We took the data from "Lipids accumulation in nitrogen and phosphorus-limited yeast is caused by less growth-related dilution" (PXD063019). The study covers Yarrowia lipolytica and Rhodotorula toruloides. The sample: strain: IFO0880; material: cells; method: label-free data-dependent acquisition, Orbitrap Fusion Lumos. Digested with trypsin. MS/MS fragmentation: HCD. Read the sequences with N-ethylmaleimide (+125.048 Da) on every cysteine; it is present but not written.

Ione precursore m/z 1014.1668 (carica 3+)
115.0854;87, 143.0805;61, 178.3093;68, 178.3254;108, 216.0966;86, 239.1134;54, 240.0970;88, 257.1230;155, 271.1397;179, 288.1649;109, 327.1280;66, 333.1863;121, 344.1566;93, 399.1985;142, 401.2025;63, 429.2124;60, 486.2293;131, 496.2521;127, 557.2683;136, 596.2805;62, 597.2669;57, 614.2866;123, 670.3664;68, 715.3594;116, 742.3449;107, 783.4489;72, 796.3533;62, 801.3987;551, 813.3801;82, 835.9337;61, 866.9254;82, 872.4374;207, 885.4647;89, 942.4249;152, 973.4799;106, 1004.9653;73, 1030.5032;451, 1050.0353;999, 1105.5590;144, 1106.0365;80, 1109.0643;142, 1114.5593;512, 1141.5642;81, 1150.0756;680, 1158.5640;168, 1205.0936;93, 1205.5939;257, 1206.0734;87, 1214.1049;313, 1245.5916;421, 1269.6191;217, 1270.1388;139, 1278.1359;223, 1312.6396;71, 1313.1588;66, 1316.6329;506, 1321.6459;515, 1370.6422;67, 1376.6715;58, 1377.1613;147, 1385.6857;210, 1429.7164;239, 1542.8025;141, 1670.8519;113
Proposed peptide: AAQQSQQAEPTMVQLLASQGTAPAHYASR - 0.99
Monoisotopic mass: 3039.4832 Da | Precursor mass error: -1.5 ppm | Share of listed intensity explained: 88% | Bond coverage: 21 of 28 | Neutral mass: 3039.479 Da | Order not fixed by the main ion series: P10-M12, P23-H25, A27-R29
Ion assignments: 115.0854 a2, 143.0805 b2, 216.0966 int QS, 257.1230 int QQ, 271.1397 b3, 333.1863 y3, 344.1566 int QQS, 399.1985 b4, 401.2025 y7++, 429.2124 int PTMV, 486.2293 b5, 496.2521 y4, 596.2805 b6-H2O, 597.2669 b6-NH3, 614.2866 b6, 715.3594 y14++, 742.3449 b7, 796.3533 b8-NH3, 801.3987 y7, 813.3801 b8, 835.9337 y16++, 872.4374 y8, 885.4647 y17++, 942.4249 b9, 973.4799 y9, 1030.5032 y10, 1050.0353 y20++, 1105.5590 y21-H2O++, 1106.0365 y21-NH3++, 1114.5593 y21++, 1141.5642 y22-NH3++, 1150.0756 y22++, 1158.5640 y11, 1205.0936 y23-H2O++, 1205.5939 y23-NH3++, 1214.1049 y23++, 1245.5916 y12, 1269.6191 y24-NH3++, 1278.1359 y24++, 1312.6396 y25-H2O++, 1316.6329 y13, 1321.6459 y25++, 1370.6422 b13, 1376.6715 y26-H2O++, 1377.1613 y26-NH3++, 1385.6857 y26++, 1429.7164 y14, 1542.8025 y15, 1670.8519 y16